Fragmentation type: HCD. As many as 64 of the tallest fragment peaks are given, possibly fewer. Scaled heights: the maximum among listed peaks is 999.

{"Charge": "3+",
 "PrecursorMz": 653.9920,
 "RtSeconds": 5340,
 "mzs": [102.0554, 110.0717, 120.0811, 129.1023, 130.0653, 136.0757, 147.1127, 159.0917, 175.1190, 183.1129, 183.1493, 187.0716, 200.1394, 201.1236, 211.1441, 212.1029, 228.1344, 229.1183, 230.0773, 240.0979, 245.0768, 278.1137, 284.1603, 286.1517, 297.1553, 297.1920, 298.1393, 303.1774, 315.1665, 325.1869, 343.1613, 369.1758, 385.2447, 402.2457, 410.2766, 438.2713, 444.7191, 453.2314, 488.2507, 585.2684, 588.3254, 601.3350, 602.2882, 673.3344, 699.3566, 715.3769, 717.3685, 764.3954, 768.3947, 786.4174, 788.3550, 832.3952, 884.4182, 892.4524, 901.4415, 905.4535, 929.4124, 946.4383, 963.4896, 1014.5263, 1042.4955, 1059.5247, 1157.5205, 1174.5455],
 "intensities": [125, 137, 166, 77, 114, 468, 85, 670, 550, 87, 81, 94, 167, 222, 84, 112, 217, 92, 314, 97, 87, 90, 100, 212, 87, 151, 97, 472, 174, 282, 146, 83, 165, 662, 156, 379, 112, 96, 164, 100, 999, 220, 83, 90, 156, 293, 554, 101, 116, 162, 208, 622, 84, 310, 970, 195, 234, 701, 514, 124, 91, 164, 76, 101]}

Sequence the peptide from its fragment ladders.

Neutral mass 1958.954 Da (precursor m/z 653.9920, 3+).

y series, C-terminal residue first, counted from water plus a proton (19.018):
y1 175.1190: +156.1012 = R
y2 303.1774: +128.0584 = Q
y3 402.2457: +99.0683 = V
y4 588.3254: +186.0797 = W
y5 717.3685: +129.0431 = E
y6 832.3952: +115.0267 = D
y7 946.4383: +114.0431 = N
y8 1059.5247: +113.0864 = L/I
y9 1174.5455: +115.0208 = D
Spacing between the final y ion and MH+: 785.42 = unidentified residues

The b ions, taken from the N-terminus, build up from a proton (1.007):
b2 211.1441: +210.1368 = a gap consistent with L/I + P
b? 325.1869: +114.0428 = a mass that would fit N, or G + G
b? 438.2713: +113.0844 = L/I
b? 601.3350: +163.0637 = Y
b? 715.3769: +114.0419 = N
b? 786.4174: +71.0405 = A
b? 901.4415: +115.0241 = D
b? 1014.5263: +113.0848 = L/I

That gives <210.1368><114.0428>LYNADLNDEWVQR; these steps do not settle the rest. Leu and Ile weigh the same, so both are written L.

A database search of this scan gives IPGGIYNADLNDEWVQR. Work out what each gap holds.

- IP: calculated 210.137, observed 210.1368
- GG: calculated 114.043, observed 114.0428
Peptide mass: 1958.949 Da (calculated).

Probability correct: 98%
Identified fragments: y1 +R = 175.1190 | y2 +Q = 303.1774 | y3 +V = 402.2457 | y4 +W = 588.3254 | y5 +E = 717.3685 | y6 +D = 832.3952 | y7 +N = 946.4383 | y8 +L = 1059.5247 | y9 +D = 1174.5455 | b2 +IP = 211.1441 | b4 +GG = 325.1869 | b5 +I = 438.2713 | b6 +Y = 601.3350 | b7 +N = 715.3769 | b8 +A = 786.4174 | b9 +D = 901.4415 | b10 +L = 1014.5263 | y2-NH3 = 286.1517 | y5-H2O = 699.3566 | y7-NH3 = 929.4124 | y8-NH3 = 1042.4955 | y9-NH3 = 1157.5205 | b9-NH3 = 884.4182 | a2 = 183.1493 | a4 = 297.1920 | a5 = 410.2766 | AD internal = 187.0716 | LN-CO internal = 200.1394 | DL-CO internal = 201.1236 | PGG internal = 212.1029 | LN internal = 228.1344 | DL internal = 229.1183 | ND internal = 230.0773 | DE internal = 245.0768 | YN internal = 278.1137 | DLN internal = 343.1613 | PGGIY internal = 488.2507 | imm. E = 102.0554 | imm. Y = 136.0757 | imm. W = 159.0917